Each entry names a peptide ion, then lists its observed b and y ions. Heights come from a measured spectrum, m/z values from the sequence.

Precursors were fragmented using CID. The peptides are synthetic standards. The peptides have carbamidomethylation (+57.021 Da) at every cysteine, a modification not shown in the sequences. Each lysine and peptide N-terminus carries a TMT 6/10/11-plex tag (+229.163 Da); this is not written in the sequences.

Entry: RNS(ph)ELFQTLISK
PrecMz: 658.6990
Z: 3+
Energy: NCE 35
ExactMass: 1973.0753
mz_values: [288.700, 334.160, 345.242, 376.276, 386.271, 395.765, 398.681, 455.223, 463.308, 500.314, 528.758, 533.329, 576.392, 592.787, 643.311, 667.313, 689.476, 699.853, 756.395, 790.524, 794.913, 796.355, 799.911, 909.439, 918.582, 1056.508, 1065.651, 1178.735]
intensity_values: [1, 2, 6, 44, 3, 2, 6, 17, 93, 2, 25, 3, 100, 66, 21, 2, 30, 42, 89, 48, 1, 5, 8, 19, 13, 7, 5, 3]
label: ["y3++", "b3++", "y4++", "y1", "b1", "y5++", "b4++", "b5++", "y2", "b2", "b6++", "y7++", "y3", "b7++", "b8++", "b3", "y4", "b9++", "b10++", "y5", "y11++", "b4", "b11++", "b5", "y6", "b6", "y7", "y8"]

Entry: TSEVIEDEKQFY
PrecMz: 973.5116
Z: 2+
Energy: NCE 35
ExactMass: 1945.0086
mz_values: [331.218, 418.250, 529.771, 547.292, 646.361, 745.411, 759.445, 809.440, 814.466, 882.975, 888.488, 943.509, 1003.515, 1058.536, 1132.557, 1187.578, 1300.662, 1399.731, 1489.815, 1528.773, 1615.805, 1617.874]
intensity_values: [5, 6, 3, 40, 39, 32, 27, 100, 30, 95, 31, 80, 85, 31, 23, 33, 35, 22, 4, 6, 13, 1]
label: ["b1", "b2", "y6++", "b3", "b4", "b9++", "b5", "b10++", "y4", "b11++", "b6", "y5", "b7", "y6", "b8", "y7", "y8", "y9", "b9", "y10", "y11", "b10"]

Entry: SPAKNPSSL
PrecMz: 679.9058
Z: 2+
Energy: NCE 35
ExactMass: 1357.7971
mz_values: [317.202, 403.219, 421.779, 478.800, 485.292, 517.262, 521.808, 527.326, 570.843, 614.359, 842.550, 874.520, 945.557, 956.593, 1042.609]
intensity_values: [36, 7, 16, 77, 5, 3, 19, 12, 59, 62, 9, 8, 4, 26, 100]
label: ["b1", "y4", "b4++", "b5++", "b3", "y5", "y8++", "b6++", "b7++", "b8++", "b4", "y6", "y7", "b5", "y8"]

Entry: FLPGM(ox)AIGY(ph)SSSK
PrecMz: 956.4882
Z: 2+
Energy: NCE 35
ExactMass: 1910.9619
mz_values: [376.276, 377.239, 463.308, 490.323, 550.340, 587.375, 637.372, 644.397, 711.831, 791.432, 862.469, 880.401, 937.423, 975.553, 1032.575, 1050.507, 1121.544, 1268.579, 1275.605, 1325.601, 1362.637, 1422.654, 1535.738, 1536.701]
intensity_values: [12, 44, 9, 100, 6, 2, 10, 6, 8, 9, 14, 7, 35, 14, 4, 13, 15, 4, 4, 14, 1, 74, 8, 6]
label: ["y1", "b1", "y2", "b2", "y3", "b3", "y4", "b4", "y11++", "b5", "b6", "y5", "y6", "b7", "b8", "y7", "y8", "y9", "b9", "y10", "b10", "y11", "y12", "b12"]

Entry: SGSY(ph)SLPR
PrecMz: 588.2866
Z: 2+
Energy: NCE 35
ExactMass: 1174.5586
mz_values: [175.119, 236.648, 272.172, 317.202, 374.224, 385.256, 401.678, 430.189, 461.256, 472.288, 704.285, 715.317, 791.317, 802.349, 859.371, 904.401, 1001.454]
intensity_values: [13, 1, 73, 18, 7, 8, 2, 2, 5, 7, 6, 3, 15, 8, 30, 100, 16]
label: ["y1", "y4++", "y2", "b1", "b2", "y3", "y6++", "y7++", "b3", "y4", "b4", "y5", "b5", "y6", "y7", "b6", "b7"]

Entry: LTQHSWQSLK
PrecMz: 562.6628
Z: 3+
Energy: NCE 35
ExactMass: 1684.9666
mz_values: [245.184, 352.729, 355.213, 376.276, 398.729, 444.302, 445.768, 489.360, 491.769, 555.798, 572.361, 576.392, 599.314, 655.856, 672.367, 704.450, 709.419, 796.451, 890.530, 977.562, 982.531]
intensity_values: [1, 3, 29, 66, 70, 3, 9, 41, 33, 29, 26, 100, 28, 7, 2, 64, 35, 19, 26, 9, 4]
label: ["y2++", "y4++", "b4++", "y1", "b5++", "b2", "y5++", "y2", "b6++", "b7++", "b3", "y3", "b8++", "b9++", "y9++", "y4", "b4", "b5", "y5", "y6", "b6"]

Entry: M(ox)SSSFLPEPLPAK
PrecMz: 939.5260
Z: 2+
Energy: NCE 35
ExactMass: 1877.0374
mz_values: [376.276, 544.366, 754.502, 785.370, 898.454, 980.598, 1093.682, 1124.550, 1334.686]
intensity_values: [11, 50, 50, 17, 72, 100, 17, 22, 17]
label: ["y1", "y3", "y5", "b5", "b6", "y7", "y8", "b8", "b10"]

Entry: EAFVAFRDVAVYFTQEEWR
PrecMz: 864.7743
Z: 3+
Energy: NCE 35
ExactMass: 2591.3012
mz_values: [359.213, 361.198, 430.250, 490.241, 525.800, 577.318, 579.764, 583.314, 619.283, 629.299, 632.848, 664.817, 668.367, 676.387, 714.351, 717.901, 747.342, 799.432, 848.390, 849.915, 872.967, 894.492, 923.490, 958.968, 987.520, 995.458, 1008.502, 1050.593, 1052.041, 1082.036, 1116.562, 1117.555, 1158.521, 1165.620, 1209.602, 1257.590, 1264.689, 1328.627, 1335.726, 1427.695, 1434.794, 1542.722, 1597.858, 1744.926]
intensity_values: [11, 42, 12, 16, 10, 23, 3, 43, 7, 2, 8, 1, 18, 22, 2, 31, 25, 35, 19, 24, 11, 10, 18, 8, 18, 17, 12, 1, 51, 18, 100, 81, 27, 3, 11, 8, 2, 12, 4, 12, 7, 5, 4, 2]
label: ["b1", "y2", "b2", "y3", "b7++", "b3", "y8++", "b8++", "y4", "y9++", "b9++", "y10++", "b10++", "b4", "y11++", "b11++", "y5", "b12++", "y6", "y13++", "b13++", "b6", "b14++", "y15++", "b15++", "y7", "y16++", "b7", "b16++", "y17++", "b17++", "y18++", "y8", "b8", "b18++", "y9", "b9", "y10", "b10", "y11", "b11", "y12", "b12", "b13"]

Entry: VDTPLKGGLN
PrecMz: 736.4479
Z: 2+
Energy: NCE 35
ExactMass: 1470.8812
mz_values: [329.239, 359.226, 360.188, 444.266, 464.295, 514.819, 545.313, 556.858, 572.332, 585.368, 613.879, 642.366, 670.421, 717.446, 755.450, 830.530, 927.582, 1028.630, 1112.708, 1143.657, 1169.729, 1226.751]
intensity_values: [17, 4, 2, 100, 1, 3, 20, 44, 2, 14, 33, 5, 71, 9, 8, 2, 30, 67, 5, 18, 1, 3]
label: ["b1", "y5++", "y4", "b2", "y7++", "y8++", "b3", "b6++", "y9++", "b7++", "b8++", "b4", "b9++", "y5", "b5", "y6", "y7", "y8", "b6", "y9", "b7", "b8"]

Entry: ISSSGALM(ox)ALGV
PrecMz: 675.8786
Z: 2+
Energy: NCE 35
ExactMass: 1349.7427
mz_values: [288.192, 343.254, 359.229, 430.286, 506.264, 517.318, 619.348, 661.372, 732.409, 845.493, 992.528, 1008.503, 1063.566]
intensity_values: [29, 57, 29, 43, 43, 29, 43, 29, 29, 57, 71, 29, 100]
label: ["y3", "b1", "y4", "b2", "y5", "b3", "y6", "b5", "b6", "b7", "b8", "y11", "b9"]

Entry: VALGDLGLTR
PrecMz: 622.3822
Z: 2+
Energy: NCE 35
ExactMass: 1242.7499
mz_values: [329.239, 400.276, 446.272, 513.360, 559.356, 570.381, 674.383, 685.408, 731.405, 798.492, 844.489, 855.514, 915.526, 968.598, 1069.646]
intensity_values: [15, 14, 2, 11, 100, 5, 2, 93, 11, 5, 9, 14, 27, 8, 5]
label: ["b1", "b2", "y4", "b3", "y5", "b4", "y6", "b5", "y7", "b6", "y8", "b7", "y9", "b8", "b9"]

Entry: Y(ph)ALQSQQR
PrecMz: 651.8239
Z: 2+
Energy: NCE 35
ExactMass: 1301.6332
mz_values: [303.178, 380.209, 415.728, 431.236, 473.200, 518.268, 544.237, 646.327, 657.321, 759.411, 785.380, 830.448, 872.412, 1000.470, 1128.529]
intensity_values: [18, 3, 2, 16, 35, 53, 36, 8, 27, 19, 100, 30, 15, 26, 42]
label: ["y2", "y6++", "y7++", "y3", "b1", "y4", "b2", "y5", "b3", "y6", "b4", "y7", "b5", "b6", "b7"]

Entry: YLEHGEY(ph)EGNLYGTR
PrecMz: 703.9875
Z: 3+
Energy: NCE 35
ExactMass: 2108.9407
mz_values: [248.629, 276.167, 333.188, 386.713, 390.704, 393.234, 415.224, 455.225, 479.745, 496.251, 506.318, 576.740, 601.260, 609.336, 635.360, 641.261, 665.781, 669.772, 694.292, 723.378, 738.301, 751.314, 772.419, 780.400, 802.823, 807.856, 829.441, 859.365, 889.387, 909.442, 917.898, 958.483, 968.422, 1152.472, 1201.513, 1281.515, 1338.536]
intensity_values: [2, 3, 27, 66, 5, 13, 43, 1, 60, 58, 22, 4, 74, 27, 100, 7, 86, 25, 20, 19, 39, 82, 79, 70, 13, 78, 14, 2, 10, 50, 10, 7, 10, 38, 2, 6, 20]
label: ["y4++", "y2", "y3", "b4++", "y7++", "b1", "b5++", "y8++", "b6++", "y4", "b2", "y9++", "b7++", "y5", "b3", "y10++", "b8++", "y11++", "b9++", "y6", "y12++", "b10++", "b4", "y7", "y13++", "b11++", "b5", "y14++", "b12++", "y8", "b13++", "b6", "b14++", "y9", "b7", "y10", "y11"]

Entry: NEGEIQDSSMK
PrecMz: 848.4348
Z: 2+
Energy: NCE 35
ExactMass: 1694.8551
mz_values: [344.213, 376.276, 473.256, 507.316, 530.277, 594.348, 659.320, 681.380, 772.404, 796.407, 900.462, 924.466, 1015.489, 1037.550, 1102.521, 1166.592, 1189.553, 1223.614, 1320.594, 1352.656]
intensity_values: [9, 13, 18, 9, 6, 9, 40, 100, 19, 15, 10, 18, 86, 23, 5, 3, 4, 30, 7, 6]
label: ["b1", "y1", "b2", "y2", "b3", "y3", "b4", "y4", "b5", "y5", "b6", "y6", "b7", "y7", "b8", "y8", "b9", "y9", "b10", "y10"]